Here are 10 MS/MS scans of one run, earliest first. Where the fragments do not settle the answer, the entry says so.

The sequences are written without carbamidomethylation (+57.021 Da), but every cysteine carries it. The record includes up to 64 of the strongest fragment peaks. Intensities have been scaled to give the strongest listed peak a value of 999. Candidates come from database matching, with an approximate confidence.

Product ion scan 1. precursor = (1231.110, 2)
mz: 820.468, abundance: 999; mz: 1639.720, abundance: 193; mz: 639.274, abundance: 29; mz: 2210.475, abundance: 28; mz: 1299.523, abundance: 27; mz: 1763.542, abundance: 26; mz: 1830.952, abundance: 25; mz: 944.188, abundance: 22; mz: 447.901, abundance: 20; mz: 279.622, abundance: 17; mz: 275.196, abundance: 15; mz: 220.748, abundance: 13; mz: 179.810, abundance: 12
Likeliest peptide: unknown

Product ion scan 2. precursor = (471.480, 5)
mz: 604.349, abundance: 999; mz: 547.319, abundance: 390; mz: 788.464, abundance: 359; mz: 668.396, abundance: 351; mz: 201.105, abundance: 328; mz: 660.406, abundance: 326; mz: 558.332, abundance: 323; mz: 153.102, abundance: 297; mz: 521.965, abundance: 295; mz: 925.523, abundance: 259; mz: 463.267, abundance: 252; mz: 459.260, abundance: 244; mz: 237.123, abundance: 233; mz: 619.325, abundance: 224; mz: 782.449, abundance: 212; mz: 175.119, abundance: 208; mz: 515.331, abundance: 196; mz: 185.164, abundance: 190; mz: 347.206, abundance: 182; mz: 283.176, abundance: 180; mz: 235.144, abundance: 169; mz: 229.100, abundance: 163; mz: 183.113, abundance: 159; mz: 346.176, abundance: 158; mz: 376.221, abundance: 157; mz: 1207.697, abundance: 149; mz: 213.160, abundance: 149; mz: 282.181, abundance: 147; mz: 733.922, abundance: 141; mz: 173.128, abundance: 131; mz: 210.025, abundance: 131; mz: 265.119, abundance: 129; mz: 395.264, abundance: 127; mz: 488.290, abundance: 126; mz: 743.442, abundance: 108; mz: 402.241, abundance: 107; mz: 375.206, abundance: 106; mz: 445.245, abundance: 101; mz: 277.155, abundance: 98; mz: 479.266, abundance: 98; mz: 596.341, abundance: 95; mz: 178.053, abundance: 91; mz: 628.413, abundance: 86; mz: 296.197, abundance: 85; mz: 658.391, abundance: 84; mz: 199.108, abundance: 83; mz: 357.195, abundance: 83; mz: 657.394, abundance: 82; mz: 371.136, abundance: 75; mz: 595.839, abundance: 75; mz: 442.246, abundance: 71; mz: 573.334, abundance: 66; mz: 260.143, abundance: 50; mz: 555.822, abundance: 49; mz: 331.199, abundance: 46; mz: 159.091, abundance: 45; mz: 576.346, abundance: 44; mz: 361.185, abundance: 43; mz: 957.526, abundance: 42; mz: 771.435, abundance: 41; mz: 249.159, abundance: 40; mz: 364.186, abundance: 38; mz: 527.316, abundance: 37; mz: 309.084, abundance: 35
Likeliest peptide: VLYVTVIPMKPGKHQITVTAR picked at isotope +2 - 99%
Monoisotopic mass: 2350.3559 Da
Ion assignments:
- y1, 175.119
- a2, 185.164
- internal-PM-CO, 201.105
- b2, 213.160
- internal-PM, 229.100
- internal-LY-CO, 249.159
- internal-MK, 260.143
- internal-LY, 277.155
- internal-KPG, 283.176
- internal-YVT-H2O, 346.176
- y3, 347.206
- internal-PMK, 357.195
- internal-YVT, 364.186
- b3, 376.221
- y8^2, 463.267
- b14^3, 521.965
- y9^2, 527.316
- y5, 547.319
- y10^2, 555.822
- b5-H2O, 558.332
- b5, 576.346
- y11-NH3^2, 595.839
- y11-NH3^2 13C, 596.341
- y11^2, 604.349
- b6-H2O, 657.394
- b6-H2O 13C, 658.391
- y6, 660.406
- y12^2, 668.396
- y13^2, 733.922
- y7-NH3, 771.435
- b14^2, 782.449
- y7, 788.464
- y8, 925.523
- y11, 1207.697

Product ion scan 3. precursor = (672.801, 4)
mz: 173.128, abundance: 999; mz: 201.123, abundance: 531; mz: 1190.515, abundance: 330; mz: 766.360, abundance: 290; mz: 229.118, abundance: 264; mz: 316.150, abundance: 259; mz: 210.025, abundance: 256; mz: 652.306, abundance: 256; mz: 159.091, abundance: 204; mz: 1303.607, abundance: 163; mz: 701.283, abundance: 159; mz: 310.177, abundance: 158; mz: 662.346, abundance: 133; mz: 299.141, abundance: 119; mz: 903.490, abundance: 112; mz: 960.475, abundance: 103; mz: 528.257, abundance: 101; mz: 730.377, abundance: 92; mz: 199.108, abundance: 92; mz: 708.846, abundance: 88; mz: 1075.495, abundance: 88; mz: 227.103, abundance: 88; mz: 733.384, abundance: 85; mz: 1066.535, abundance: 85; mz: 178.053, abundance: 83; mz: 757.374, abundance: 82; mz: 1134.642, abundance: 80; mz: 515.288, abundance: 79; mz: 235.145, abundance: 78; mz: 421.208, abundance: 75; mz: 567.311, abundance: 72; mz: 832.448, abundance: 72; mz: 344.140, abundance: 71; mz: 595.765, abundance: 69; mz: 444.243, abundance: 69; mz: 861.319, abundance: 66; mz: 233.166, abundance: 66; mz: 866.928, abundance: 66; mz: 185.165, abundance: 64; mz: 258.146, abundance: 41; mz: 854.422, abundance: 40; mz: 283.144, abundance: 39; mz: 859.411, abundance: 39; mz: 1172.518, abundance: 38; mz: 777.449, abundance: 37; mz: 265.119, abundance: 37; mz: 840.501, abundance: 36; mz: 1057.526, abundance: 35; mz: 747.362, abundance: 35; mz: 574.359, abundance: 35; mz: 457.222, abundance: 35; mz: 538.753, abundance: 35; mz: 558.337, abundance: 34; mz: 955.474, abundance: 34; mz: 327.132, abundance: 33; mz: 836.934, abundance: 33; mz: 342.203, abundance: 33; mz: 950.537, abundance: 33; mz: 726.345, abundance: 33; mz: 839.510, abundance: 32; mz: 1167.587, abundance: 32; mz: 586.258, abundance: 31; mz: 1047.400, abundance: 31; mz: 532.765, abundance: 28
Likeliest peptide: ERDANDCWFYYTYAVNNKTEK picked at isotope +1 - 99%
Monoisotopic mass: 2686.1758 Da
Ion assignments:
- W immonium, 159.091
- y2-H2O, 258.146
- y5^2, 310.177
- b5, 586.258
- b6, 701.283
- y6, 733.384
- y12^2, 747.362
- y7, 832.448
- b7, 861.319
- y8, 903.490
- b8, 1047.400
- y9, 1066.535
- y10, 1167.587

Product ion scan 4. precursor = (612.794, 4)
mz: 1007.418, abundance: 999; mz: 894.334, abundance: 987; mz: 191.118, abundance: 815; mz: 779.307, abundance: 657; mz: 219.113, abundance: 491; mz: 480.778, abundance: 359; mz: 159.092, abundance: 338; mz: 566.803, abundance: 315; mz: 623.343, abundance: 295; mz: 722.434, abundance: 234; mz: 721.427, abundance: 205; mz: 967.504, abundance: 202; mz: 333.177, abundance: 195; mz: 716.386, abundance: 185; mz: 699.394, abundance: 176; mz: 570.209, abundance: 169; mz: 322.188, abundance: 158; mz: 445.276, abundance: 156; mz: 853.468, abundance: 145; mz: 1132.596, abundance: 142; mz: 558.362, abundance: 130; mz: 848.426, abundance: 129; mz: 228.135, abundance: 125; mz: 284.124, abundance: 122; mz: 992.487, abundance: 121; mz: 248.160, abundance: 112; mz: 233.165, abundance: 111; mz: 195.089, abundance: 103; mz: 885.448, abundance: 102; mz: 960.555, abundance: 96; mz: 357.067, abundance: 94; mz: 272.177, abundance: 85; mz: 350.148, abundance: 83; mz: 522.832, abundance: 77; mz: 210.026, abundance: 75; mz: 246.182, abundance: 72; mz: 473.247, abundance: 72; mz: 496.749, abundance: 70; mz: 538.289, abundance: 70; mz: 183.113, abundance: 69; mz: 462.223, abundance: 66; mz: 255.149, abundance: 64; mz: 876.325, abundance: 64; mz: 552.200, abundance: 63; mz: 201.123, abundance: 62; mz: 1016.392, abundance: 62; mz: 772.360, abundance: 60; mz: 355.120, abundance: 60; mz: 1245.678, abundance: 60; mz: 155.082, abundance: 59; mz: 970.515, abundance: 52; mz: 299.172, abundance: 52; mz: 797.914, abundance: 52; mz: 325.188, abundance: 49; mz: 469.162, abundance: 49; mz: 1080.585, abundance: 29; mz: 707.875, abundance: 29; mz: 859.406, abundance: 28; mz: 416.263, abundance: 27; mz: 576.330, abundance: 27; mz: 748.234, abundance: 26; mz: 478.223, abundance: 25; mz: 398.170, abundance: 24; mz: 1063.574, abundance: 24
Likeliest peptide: GHCNTPGEYWLGN[Deamidated]DRISQLTK picked at isotope +1 - 80%; else something unlisted - 20%
Ion assignments:
- W immonium, 159.092
- b2, 195.089
- y2, 248.160
- internal-PGE, 284.124
- b3, 355.120
- b4, 469.162
- y8^2, 480.778
- y9^2, 538.289
- b5-H2O, 552.200
- y10^2, 566.803
- b5, 570.209
- y5, 576.330
- y11^2, 623.343
- y12-NH3^2, 707.875
- y12^2, 716.386
- y13^2, 797.914
- y8, 960.555
- b9, 1016.392
- y10, 1132.596
- y11, 1245.678

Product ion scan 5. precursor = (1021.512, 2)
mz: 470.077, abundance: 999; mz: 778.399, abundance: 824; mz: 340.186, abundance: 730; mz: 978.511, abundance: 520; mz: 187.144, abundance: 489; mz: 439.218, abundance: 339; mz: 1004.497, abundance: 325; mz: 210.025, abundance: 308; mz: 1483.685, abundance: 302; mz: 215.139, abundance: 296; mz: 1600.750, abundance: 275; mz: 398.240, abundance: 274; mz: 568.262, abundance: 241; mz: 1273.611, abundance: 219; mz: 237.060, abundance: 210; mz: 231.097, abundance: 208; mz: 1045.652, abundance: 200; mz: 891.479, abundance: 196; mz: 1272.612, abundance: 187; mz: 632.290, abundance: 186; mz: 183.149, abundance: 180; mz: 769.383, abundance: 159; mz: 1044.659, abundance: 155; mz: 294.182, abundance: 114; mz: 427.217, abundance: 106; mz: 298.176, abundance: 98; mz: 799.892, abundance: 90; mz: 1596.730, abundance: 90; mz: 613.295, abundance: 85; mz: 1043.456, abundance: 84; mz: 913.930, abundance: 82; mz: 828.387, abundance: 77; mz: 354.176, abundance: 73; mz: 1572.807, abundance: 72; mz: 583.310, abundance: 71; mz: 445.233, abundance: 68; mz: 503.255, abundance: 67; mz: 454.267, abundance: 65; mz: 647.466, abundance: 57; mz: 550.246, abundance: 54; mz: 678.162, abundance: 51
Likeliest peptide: TITELGGGGGTRGDGVGDFFK picked at isotope +1 - 90%
Monoisotopic mass: 2039.9912 Da
Ion assignments:
- a2, 187.144
- b2, 215.139
- y2, 294.182
- b3-H2O, 298.176
- b4-H2O, 427.217
- y5, 613.295
- y7, 769.383
- y19^2, 913.930
- b14, 1272.612
- b14 13C, 1273.611
- y16, 1483.685
- b18, 1600.750

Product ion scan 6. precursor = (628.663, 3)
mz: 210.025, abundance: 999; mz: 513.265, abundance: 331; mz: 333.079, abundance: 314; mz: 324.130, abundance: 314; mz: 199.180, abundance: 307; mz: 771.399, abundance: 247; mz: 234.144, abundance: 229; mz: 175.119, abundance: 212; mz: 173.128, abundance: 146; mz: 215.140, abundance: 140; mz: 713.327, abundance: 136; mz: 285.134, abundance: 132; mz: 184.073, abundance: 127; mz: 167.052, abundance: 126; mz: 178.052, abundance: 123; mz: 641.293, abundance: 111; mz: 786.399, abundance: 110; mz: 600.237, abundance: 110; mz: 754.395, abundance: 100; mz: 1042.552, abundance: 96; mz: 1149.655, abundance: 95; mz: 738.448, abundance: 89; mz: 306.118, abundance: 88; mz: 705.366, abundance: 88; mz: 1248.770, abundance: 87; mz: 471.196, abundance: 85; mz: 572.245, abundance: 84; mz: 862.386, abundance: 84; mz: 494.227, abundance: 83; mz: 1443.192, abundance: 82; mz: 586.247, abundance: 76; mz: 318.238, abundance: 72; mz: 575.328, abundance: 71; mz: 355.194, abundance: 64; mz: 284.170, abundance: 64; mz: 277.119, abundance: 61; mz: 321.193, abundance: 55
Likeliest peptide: GEHFELKATVFNYLSK picked at isotope +1 - 90%
Monoisotopic mass: 1881.9625 Da
Ion assignments:
- y2, 234.144
- b3-H2O, 306.118
- b3, 324.130
- b4, 471.196
- y9-NH3^2, 513.265
- a5, 572.245
- b5, 600.237
- b6, 713.327
- y6, 771.399
- y9, 1042.552

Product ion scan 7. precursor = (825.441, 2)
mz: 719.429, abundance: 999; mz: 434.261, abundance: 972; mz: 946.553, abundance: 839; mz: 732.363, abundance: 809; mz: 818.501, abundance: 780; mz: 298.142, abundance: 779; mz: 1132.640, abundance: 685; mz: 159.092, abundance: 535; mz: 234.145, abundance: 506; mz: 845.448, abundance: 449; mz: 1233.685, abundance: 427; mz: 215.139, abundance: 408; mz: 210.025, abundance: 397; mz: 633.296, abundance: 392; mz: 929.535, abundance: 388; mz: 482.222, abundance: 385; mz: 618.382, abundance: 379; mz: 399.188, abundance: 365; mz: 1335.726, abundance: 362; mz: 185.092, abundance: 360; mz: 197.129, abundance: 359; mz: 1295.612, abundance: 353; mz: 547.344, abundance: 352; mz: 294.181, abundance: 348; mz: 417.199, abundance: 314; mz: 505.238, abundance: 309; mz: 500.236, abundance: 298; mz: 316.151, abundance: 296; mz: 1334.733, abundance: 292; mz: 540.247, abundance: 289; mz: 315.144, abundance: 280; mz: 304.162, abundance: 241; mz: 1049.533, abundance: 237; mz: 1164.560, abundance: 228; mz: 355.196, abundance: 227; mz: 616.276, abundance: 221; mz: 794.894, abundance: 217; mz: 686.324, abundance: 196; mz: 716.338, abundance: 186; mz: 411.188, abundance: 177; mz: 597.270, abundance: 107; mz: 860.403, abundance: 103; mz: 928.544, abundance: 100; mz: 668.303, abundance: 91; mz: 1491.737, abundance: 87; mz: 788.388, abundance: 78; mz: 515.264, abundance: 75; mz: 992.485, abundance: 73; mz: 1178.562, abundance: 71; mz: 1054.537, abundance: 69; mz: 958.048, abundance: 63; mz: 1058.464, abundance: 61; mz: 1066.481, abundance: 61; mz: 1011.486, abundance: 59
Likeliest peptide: DSITTWQVTAISLSK - 75%; else something unlisted - 25%
Ion assignments:
- W immonium, 159.092
- internal-IT-H2O, 197.129
- internal-IT, 215.139
- y2, 234.145
- b3-H2O, 298.142
- internal-WQ, 315.144
- b3, 316.151
- b4-H2O, 399.188
- b4, 417.199
- y4, 434.261
- b5-H2O, 500.236
- internal-TWQV, 515.264
- y5, 547.344
- y6, 618.382
- y7, 719.429
- y8, 818.501
- y9-H2O, 928.544
- y9-NH3, 929.535
- y9, 946.553
- y10, 1132.640
- y11, 1233.685
- y12, 1334.733
- y12 13C, 1335.726

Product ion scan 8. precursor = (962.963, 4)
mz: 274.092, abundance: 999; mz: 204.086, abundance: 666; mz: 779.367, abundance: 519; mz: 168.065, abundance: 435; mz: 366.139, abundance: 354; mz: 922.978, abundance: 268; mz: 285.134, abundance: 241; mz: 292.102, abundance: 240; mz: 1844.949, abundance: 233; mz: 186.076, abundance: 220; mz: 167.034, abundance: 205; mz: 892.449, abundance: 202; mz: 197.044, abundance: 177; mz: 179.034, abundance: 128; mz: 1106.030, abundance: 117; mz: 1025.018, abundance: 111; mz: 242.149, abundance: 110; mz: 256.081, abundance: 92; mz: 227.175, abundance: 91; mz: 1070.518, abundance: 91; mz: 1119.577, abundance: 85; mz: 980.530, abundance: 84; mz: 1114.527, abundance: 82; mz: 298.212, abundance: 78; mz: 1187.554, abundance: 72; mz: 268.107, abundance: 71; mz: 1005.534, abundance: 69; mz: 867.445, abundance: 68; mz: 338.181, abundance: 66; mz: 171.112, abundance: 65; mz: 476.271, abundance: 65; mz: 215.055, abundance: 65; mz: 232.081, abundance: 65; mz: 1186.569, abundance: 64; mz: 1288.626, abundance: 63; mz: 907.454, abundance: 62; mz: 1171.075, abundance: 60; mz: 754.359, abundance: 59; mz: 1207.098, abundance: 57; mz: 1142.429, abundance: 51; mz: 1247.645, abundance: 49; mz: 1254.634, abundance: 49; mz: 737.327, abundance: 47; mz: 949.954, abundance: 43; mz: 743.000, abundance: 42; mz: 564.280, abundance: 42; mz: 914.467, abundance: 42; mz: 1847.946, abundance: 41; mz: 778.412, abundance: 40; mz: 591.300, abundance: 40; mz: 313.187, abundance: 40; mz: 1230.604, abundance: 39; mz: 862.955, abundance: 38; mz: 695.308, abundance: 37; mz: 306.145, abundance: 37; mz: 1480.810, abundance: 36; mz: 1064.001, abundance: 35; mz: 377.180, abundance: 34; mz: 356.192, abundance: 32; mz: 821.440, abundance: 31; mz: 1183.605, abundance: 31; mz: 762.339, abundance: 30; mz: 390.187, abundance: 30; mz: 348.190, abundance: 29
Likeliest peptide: FHPDSNDDDVKELN[Deamidated]VGGATNTFLLQNLLPNTEYR picked at isotope +1 - 30%; else FHPDSNDDDVKELNVGGATN[Deamidated]TFLLQNLLPNTEYR picked at isotope +1 - 20%; else something unlisted - 50%
Ion assignments (best match):
- b2, 285.134
- y2, 338.181
- y6^2, 390.187
- y6-NH3, 762.339
- y6, 779.367
- y7, 892.449
- y8, 1005.534
- y9, 1119.577
- b10, 1142.429
- y10-NH3, 1230.604
- y10, 1247.645

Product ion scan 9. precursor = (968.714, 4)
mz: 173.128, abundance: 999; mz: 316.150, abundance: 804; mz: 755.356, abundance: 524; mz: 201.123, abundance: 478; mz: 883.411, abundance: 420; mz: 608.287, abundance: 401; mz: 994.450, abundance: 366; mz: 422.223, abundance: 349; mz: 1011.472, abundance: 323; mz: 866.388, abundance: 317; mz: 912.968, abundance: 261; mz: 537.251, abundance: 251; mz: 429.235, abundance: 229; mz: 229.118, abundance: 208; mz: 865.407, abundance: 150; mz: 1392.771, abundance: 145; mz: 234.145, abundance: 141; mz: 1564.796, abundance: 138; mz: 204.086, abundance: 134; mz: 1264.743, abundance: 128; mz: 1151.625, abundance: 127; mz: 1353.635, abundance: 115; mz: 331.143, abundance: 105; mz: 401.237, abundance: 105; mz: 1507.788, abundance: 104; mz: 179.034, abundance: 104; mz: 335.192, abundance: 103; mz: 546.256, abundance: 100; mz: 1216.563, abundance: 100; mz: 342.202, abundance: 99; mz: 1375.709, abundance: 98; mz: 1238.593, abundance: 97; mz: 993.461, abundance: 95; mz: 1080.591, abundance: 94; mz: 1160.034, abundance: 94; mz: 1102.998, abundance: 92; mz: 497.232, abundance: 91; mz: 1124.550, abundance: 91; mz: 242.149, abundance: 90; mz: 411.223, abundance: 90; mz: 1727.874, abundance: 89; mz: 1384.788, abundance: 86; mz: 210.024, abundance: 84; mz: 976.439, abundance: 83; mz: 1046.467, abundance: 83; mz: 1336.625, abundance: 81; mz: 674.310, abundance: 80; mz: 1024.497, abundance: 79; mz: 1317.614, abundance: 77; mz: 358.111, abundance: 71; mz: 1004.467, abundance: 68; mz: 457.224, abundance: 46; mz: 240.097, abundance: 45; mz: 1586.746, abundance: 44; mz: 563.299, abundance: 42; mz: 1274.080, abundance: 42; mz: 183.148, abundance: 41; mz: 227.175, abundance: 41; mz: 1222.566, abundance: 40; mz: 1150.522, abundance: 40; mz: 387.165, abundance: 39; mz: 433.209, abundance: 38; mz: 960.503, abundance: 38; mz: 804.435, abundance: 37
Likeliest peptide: SIDLLDDTEYKEYKM[Oxidation]QLSQSLDNLQQFADSTSK picked at isotope +2 - 85%; else something unlisted - 15%
Monoisotopic mass: 3868.8201 Da
Ion assignments:
- a2, 173.128
- b2, 201.123
- internal-LL, 227.175
- internal-ID, 229.118
- y2, 234.145
- internal-QL, 242.149
- b3, 316.150
- y3, 335.192
- internal-IDL, 342.202
- a4, 401.237
- b4-H2O, 411.223
- y4, 422.223
- b4, 429.235
- y8-H2O^2, 433.209
- y9-H2O^2, 497.232
- y5, 537.251
- y6, 608.287
- y7, 755.356
- y8-H2O, 865.407
- y8-NH3, 866.388
- y8, 883.411
- y9-H2O, 993.461
- y9-NH3, 994.450
- y9, 1011.472
- y10, 1124.550
- b19-NH3^2, 1150.522
- y11, 1238.593
- y12, 1353.635

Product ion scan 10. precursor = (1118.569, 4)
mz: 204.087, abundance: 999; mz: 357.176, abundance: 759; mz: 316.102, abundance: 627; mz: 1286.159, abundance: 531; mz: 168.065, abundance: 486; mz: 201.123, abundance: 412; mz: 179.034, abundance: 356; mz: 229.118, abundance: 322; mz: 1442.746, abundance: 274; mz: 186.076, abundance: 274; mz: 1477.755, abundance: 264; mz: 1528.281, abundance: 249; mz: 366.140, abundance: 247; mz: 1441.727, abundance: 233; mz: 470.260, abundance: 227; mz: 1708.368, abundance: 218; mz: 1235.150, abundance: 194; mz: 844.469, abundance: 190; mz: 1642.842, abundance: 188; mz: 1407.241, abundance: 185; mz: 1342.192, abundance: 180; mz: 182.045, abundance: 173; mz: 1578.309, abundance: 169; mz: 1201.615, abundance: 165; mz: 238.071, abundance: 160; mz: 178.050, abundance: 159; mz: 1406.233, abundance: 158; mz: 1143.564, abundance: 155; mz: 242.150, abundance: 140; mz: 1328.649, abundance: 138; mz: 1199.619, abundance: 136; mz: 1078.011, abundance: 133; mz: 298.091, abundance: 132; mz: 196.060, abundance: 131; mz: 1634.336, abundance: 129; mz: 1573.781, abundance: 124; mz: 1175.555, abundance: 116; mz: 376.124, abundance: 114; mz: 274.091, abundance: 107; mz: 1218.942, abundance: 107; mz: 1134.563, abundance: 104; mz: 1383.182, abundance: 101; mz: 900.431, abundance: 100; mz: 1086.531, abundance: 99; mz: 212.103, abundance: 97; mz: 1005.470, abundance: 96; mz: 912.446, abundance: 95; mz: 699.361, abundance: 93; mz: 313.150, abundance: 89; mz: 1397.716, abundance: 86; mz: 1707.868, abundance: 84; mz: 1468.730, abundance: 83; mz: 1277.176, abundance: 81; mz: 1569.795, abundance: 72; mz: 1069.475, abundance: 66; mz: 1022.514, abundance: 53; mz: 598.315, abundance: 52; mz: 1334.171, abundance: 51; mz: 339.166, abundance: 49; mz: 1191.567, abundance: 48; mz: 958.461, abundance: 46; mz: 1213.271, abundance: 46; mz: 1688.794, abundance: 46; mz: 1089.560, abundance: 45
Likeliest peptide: DLQIQTTQQMQTTAAQITALLQQVQDKEDEIDRVQAENK picked at isotope +1 - 95%
Monoisotopic mass: 4469.2344 Da
Ion assignments:
- a2, 201.123
- b2, 229.118
- b3-H2O, 339.166
- b3, 357.176
- b4, 470.260
- b5, 598.315
- b6, 699.361
- y7, 844.469
- y15-NH3^2, 900.431
- y16^2, 958.461
- y17^2, 1022.514
- y18-NH3^2, 1078.011
- y18^2, 1086.531
- y38^4, 1089.560
- y19-NH3^2, 1134.563
- y20^2, 1199.619
- y10, 1201.615
- y21^2, 1235.150
- y23^2, 1342.192
- y24-NH3^2, 1397.716
- y24^2, 1406.233
- y25^2, 1441.727
- y26-NH3^2, 1468.730
- y28-NH3^2, 1569.795
- y13, 1573.781
- y28^2, 1578.309
- y14, 1688.794
- y30^2, 1707.868
- y30^2 13C, 1708.368

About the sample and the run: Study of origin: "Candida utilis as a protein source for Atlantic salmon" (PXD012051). Sample: Salmo salar. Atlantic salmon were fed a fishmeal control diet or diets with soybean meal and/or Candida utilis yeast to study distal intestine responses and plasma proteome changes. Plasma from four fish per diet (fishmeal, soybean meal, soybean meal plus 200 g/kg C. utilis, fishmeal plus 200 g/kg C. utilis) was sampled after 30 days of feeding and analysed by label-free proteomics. Sample conditions: material: blood plasma. Enzyme: trypsin. Instrument | Q Exactive.